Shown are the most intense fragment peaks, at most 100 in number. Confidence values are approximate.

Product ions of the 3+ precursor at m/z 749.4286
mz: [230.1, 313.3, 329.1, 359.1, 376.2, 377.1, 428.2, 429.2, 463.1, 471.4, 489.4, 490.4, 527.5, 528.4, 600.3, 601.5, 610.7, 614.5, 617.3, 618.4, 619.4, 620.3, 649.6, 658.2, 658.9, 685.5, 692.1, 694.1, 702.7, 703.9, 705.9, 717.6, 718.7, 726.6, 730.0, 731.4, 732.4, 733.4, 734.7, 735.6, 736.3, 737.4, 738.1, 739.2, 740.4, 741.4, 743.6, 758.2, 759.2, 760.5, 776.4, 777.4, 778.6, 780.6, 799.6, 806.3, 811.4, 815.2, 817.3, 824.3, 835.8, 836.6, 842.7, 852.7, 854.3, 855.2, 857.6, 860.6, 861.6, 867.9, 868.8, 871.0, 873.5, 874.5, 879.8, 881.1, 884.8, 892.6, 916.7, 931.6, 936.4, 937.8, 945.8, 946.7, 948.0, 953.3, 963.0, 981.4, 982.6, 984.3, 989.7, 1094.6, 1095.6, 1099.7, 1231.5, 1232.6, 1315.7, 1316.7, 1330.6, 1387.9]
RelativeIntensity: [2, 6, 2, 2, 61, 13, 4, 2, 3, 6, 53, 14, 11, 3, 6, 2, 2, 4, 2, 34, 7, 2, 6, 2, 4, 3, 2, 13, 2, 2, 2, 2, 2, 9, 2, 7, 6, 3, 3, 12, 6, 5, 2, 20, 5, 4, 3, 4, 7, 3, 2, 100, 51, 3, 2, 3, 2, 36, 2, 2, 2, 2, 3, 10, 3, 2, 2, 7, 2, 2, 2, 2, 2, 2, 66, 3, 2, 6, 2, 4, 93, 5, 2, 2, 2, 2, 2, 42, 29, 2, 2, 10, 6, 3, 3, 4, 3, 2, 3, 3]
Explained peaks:
  376.2 y1+
  489.4 y2+
  618.4 y3+
  731.4 y4+
  931.6 y6+
  735.6 y11++
  428.2 b2+
  527.5 b3+
  614.5 b4+
  777.4 b5+
  874.5 b6+
  1099.7 b8+
  1315.7 b10+
  694.1 b11++
  815.2 b13++
  879.8 b14++
  936.4 b15++
  471.4 y2-H2O+
  726.6 y11-H2O++
  377.1 y1+ iso1
  490.4 y2+ iso1
  528.4 b3+ iso1
  619.4 y3+ iso1
  778.6 b5+ iso1
  1316.7 b10+ iso1
Peptide call: [+229.1629]-VVVSYPPQSEAELELK[+229.1629], 0.50; alternatively [+229.1629]-VVVSYPPQSEAEIELK[+229.1629], 0.50
The sequence fits with Ile and with Leu.

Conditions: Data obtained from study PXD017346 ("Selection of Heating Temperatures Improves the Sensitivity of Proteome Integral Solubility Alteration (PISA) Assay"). In terms of species, the sample is from Homo sapiens. The sample: material: cell line lysate. The proteins underwent trypsin digestion. Spectra were recorded on Orbitrap Fusion using CID fragmentation. Fragment tolerance: 0.5 m/z.